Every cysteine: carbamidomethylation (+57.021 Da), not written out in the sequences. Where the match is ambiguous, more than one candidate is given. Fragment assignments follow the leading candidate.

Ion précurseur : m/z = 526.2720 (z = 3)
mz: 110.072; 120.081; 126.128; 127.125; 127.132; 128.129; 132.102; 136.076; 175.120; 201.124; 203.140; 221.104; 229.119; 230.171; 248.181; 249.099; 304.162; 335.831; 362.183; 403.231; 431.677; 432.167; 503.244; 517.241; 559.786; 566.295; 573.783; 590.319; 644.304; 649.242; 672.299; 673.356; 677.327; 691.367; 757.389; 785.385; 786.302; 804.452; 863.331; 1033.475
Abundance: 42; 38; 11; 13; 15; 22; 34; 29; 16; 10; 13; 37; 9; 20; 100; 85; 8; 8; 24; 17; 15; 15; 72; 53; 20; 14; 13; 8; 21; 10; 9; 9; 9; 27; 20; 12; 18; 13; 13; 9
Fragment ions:
y1: 175.12
b5: 644.30
b6: 757.39
b8: 1033.48
b8^2: 517.24
b9^2: 573.78
b2-18^2: 120.08
Likeliest peptide: QKQ[Deamidated]EEIEM[Oxidation]IQKR
Est. probability: 0.65
Other candidates: Q[Deamidated]KQEEIEM[Oxidation]IQKR (prob. 0.35)
The site of the modification is ambiguous.

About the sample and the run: The sample originates from Mus musculus. Sample conditions: strain: C57BL/6J; material: pancreatic islets.